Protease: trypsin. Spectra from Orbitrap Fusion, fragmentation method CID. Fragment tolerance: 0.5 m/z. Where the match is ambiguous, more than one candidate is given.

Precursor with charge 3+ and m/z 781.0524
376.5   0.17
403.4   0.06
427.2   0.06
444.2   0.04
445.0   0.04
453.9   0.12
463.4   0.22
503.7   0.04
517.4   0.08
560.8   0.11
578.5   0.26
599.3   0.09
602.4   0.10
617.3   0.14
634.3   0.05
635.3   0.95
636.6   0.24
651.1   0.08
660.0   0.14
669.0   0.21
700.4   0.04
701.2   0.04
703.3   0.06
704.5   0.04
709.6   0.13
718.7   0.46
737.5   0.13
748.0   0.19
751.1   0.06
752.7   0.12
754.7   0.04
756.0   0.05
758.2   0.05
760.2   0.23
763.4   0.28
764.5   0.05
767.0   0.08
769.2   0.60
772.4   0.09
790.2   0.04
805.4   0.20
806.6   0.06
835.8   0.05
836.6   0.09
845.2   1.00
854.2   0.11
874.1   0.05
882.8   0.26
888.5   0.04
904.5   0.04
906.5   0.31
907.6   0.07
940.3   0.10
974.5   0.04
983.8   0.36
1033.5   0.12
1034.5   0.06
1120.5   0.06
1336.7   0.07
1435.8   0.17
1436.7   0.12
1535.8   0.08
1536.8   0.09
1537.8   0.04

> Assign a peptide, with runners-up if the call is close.
  (+229.16)-EENTSNESTDVTK(+42.01)GDSK(+229.16), 0.99

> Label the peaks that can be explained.
y1 = 376.5 | y2 = 463.4 | y3 = 578.5 | y4 = 635.3 | y5 = 805.4 | y5++ = 403.4 | y6 = 906.5 | y6++ = 453.9 | b3 = 602.4 | b4 = 703.3 | b5 = 790.2 | b6 = 904.5 | b7 = 1033.5 | b7++ = 517.4 | b10 = 1336.7 | b10++ = 669.0 | b11 = 1435.8 | b11++ = 718.7 | b12 = 1536.8 | b12++ = 769.2 | b13++ = 854.2 | b14++ = 882.8 | b15++ = 940.3 | b16++ = 983.8 | y4-H2O = 617.3 | y6-H2O = 888.5 | b5-H2O = 772.4 | b10-H2O++ = 660.0 | b11-H2O++ = 709.6 | b12-H2O++ = 760.2 | b13-H2O++ = 845.2 | b16-H2O++ = 974.5 | b8++ or y8++ = 560.8 | y6 isotope = 907.6 | b7 isotope = 1034.5 | b11 isotope = 1436.7 | b12 isotope = 1537.8

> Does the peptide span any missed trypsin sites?
Zero missed sites.

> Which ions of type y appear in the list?
y1, y2, y3, y4, y5 and y6.